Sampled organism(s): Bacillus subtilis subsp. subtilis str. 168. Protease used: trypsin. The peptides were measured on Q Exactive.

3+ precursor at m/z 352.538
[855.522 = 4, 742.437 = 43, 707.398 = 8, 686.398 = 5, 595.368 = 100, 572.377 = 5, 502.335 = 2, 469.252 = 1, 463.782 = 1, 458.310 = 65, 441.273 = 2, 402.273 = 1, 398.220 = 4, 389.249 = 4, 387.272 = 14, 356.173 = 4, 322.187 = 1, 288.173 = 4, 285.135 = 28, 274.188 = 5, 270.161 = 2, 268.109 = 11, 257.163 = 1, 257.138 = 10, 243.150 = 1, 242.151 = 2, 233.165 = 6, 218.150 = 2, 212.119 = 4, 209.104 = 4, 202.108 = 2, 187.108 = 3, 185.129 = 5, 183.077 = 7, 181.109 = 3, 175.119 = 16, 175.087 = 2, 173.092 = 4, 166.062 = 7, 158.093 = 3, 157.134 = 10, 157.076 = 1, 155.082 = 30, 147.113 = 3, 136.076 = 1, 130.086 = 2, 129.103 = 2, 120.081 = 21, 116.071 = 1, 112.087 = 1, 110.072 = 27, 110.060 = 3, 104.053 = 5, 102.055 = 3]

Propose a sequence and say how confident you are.
EAIFHALVR [near certain, 99%]

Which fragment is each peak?
y5 at 595.368, y4 at 458.310, y6 at 742.437, internal FH at 285.135, immonium H at 110.072, immonium F at 120.081, y1 at 175.119, y3 at 387.272, internal AI-CO at 157.134, internal FH-CO at 257.138, b2-H2O at 183.077, y2 at 274.188, internal AI at 185.129, internal FHA at 356.173, internal HA at 209.104, internal IFH at 398.220, a2 at 173.092, y7 at 855.522, a1 at 102.055, internal HA-CO at 181.109, y1-NH3 at 158.093, y8++ at 463.782, y2-NH3 at 257.163, internal HAL at 322.187, immonium R-NH3 at 112.087

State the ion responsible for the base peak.
m/z 595.368 is assigned as y5, that is, the last 5 residues (HALVR), charge 1+.

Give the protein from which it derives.
Probable sulfate adenylyltransferase (yitA, O06736), residues 261 to 269 (other genes whose proteins hold it: 1).

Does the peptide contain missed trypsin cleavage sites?
Zero.

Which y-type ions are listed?
y1, y2, y3, y4, y5, y6, y7 and y8.